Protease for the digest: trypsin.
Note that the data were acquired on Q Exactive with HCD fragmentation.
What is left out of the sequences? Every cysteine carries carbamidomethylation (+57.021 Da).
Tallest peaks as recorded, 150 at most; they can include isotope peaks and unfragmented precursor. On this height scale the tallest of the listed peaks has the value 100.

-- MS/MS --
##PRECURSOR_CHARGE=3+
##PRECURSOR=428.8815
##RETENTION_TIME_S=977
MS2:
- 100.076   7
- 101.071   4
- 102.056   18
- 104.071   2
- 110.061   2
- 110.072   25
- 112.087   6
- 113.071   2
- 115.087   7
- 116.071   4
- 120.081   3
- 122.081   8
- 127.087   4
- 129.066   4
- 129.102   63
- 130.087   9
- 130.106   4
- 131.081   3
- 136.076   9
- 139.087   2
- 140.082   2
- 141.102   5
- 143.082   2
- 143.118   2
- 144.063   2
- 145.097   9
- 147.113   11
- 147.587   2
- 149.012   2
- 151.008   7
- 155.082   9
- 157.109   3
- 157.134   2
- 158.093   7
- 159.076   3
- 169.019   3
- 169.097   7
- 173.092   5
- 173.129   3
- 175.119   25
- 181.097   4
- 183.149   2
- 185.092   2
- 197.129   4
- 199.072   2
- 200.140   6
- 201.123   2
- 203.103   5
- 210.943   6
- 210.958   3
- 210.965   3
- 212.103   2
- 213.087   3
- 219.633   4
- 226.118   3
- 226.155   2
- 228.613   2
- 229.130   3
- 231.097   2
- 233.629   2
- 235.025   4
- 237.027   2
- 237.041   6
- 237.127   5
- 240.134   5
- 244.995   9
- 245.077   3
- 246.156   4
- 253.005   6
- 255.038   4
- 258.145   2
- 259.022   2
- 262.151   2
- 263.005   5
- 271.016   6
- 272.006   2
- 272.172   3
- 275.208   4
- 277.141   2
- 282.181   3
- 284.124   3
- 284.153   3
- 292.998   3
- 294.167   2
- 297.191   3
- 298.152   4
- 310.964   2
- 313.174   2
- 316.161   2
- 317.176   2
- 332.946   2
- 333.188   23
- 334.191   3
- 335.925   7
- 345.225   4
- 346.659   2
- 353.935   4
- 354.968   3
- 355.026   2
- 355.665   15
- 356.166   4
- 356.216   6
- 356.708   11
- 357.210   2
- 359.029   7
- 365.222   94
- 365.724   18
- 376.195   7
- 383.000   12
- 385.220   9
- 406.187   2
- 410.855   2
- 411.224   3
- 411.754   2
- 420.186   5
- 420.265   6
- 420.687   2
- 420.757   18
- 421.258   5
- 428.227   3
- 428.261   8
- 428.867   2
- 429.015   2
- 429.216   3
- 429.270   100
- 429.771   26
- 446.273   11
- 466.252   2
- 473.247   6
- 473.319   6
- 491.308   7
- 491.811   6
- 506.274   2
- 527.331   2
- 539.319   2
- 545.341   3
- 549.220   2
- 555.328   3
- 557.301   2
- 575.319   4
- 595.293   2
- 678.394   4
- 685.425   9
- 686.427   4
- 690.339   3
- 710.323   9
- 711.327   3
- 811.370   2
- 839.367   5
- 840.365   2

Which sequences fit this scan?
* HRATEDEISAR	0.99

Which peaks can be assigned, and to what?
m/z 102.056: Imm-E
m/z 110.072: Imm-H
m/z 112.087: Imm-R-NH3
m/z 147.587: b2^2
m/z 157.109: y1-H2O
m/z 158.093: y1-NH3
m/z 175.119: y1
m/z 229.130: y2-NH3
m/z 233.629: b4^2
m/z 246.156: y2
m/z 277.141: b2-NH3
m/z 294.167: b2
m/z 298.152: b5^2
m/z 316.161: y3-NH3
m/z 333.188: y3
m/z 334.191: y3 isotope
m/z 346.659: b6-H2O^2
m/z 355.665: b6^2
m/z 356.166: b6^2 isotope
m/z 420.186: b7^2
m/z 420.687: b7^2 isotope
m/z 428.261: y4-H2O
m/z 446.273: y4
m/z 466.252: b4
m/z 557.301: y5-H2O
m/z 575.319: y5
m/z 595.293: b5
m/z 690.339: y6
m/z 710.323: b6
m/z 711.327: b6 isotope
m/z 811.370: a7
m/z 839.367: b7
m/z 840.365: b7 isotope

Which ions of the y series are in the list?
y1, y2, y3, y4, y5 and y6.

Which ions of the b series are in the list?
b2, b4, b5, b6 and b7.